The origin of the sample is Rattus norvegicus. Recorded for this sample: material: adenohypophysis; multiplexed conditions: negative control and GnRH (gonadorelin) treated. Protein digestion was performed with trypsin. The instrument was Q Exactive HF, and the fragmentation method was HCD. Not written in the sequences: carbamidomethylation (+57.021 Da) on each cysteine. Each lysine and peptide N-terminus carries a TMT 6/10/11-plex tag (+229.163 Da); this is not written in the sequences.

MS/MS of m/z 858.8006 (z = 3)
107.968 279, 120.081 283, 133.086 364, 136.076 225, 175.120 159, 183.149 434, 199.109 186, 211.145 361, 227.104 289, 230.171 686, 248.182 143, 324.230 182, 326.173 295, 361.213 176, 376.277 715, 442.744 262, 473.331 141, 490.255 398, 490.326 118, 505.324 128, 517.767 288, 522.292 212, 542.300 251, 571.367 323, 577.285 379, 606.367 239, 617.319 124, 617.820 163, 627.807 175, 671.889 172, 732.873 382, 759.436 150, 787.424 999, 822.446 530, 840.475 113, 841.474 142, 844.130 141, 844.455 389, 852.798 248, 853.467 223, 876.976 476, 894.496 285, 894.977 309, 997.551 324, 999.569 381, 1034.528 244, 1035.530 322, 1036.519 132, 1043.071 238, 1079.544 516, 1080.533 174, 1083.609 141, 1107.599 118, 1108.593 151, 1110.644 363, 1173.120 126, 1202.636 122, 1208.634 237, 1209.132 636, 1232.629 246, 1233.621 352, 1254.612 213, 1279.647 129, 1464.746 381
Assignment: unknown